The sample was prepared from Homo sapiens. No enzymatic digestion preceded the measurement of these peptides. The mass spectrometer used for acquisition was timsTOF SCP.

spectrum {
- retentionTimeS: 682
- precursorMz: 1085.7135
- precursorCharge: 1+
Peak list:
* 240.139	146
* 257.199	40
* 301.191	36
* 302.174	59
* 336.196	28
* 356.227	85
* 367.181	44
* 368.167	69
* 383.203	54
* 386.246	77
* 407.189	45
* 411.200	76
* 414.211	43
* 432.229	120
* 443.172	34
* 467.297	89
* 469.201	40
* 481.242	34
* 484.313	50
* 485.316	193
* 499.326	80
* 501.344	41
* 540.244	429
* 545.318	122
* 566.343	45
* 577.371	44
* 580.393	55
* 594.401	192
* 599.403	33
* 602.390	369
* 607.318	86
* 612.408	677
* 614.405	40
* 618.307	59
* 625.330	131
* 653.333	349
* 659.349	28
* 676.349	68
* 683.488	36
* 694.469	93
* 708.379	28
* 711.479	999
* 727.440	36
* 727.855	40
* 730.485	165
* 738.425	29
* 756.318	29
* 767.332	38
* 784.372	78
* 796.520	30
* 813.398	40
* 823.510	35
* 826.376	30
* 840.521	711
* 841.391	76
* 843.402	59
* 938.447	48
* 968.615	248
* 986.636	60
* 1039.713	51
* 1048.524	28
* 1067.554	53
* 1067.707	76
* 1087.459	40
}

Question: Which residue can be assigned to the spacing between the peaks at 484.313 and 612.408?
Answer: The gap amounts to 128.095; the matching residue is lysine (K) at residue mass 128.095.

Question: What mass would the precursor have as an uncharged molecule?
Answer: By the relation M = (m/z − 1.00728) × 1, M is 1084.706 Da.

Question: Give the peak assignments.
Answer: 602.390 y5 | 730.485 y6 +K | 484.313 b4 | 612.408 b5 +K | 711.479 b6 +V | 840.521 b7 +E | 968.615 b8 +K | 594.401 b5-H2O | 683.488 a6 | 257.199 internal KK | 386.246 internal EKK | 485.316 internal EKKV | 499.326 internal LEKK

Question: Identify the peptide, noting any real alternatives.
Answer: ILEKKVEKV
Est. probability: 99%
Other contenders: n/a